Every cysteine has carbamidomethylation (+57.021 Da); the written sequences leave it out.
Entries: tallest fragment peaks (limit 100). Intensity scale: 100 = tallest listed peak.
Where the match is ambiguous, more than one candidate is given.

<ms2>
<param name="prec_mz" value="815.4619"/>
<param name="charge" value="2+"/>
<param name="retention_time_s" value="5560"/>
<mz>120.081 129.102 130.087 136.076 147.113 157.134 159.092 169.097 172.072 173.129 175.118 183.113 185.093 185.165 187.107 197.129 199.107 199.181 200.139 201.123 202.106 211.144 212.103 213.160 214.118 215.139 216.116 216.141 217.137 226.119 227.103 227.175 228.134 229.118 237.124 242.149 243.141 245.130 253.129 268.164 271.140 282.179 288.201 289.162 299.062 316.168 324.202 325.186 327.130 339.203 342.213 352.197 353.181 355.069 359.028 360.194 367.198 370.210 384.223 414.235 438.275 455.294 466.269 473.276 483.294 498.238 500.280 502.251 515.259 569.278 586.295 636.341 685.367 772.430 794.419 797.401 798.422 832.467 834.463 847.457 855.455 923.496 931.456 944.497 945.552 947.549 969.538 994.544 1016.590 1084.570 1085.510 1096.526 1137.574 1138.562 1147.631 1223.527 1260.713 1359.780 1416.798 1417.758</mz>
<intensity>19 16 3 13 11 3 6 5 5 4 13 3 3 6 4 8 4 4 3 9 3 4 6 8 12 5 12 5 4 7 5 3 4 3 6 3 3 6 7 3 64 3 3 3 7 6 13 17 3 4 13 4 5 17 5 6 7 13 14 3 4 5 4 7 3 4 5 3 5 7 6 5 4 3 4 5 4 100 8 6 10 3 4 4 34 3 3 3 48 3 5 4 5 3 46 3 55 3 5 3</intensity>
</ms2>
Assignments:
175.118 → y1+ +R
289.162 → y3+ +GG
360.194 → y4+ +A
473.276 → y5+ +L
636.341 → y6+ +Y
832.467 → y8+ +PV
945.552 → y9+ +L
1016.590 → y10+ +A
1147.631 → y11+ +M
1260.713 → y12+ +L
1359.780 → y13+ +V
1416.798 → y14+ +G
214.118 → b2+ +VN
271.140 → b3+ +G
370.210 → b4+ +V
483.294 → b5+ +L
685.367 → b7+ +MA
500.280 → y10-NH3++
253.129 → b3-H2O+
352.197 → b4-H2O+
353.181 → b4-NH3+
466.269 → b5-NH3+
243.141 → a3+
342.213 → a4+
455.294 → a5+
172.072 → NG internal
185.165 → VL-CO internal
197.129 → PV internal
211.144 → LP internal
213.160 → VL internal
217.137 → LM-CO internal
242.149 → LAG internal
245.130 → LM internal
282.179 → ALP internal
316.168 → LMA internal
384.223 → NGVL internal
136.076 → imm(Y)
Proposed peptide: VNGVLMALPVYLAGGR [0.99]
Explained intensity: 61%
Bond coverage: 12 of 15
Stretches of unproven order: V1-N2, P9-V10

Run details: Taxon: Mus musculus. Conditions of this sample: strain: C57BL/6; material: jejunum enterocytes. The peptides come from proteins digested with trypsin. Ion dissociation was performed by HCD.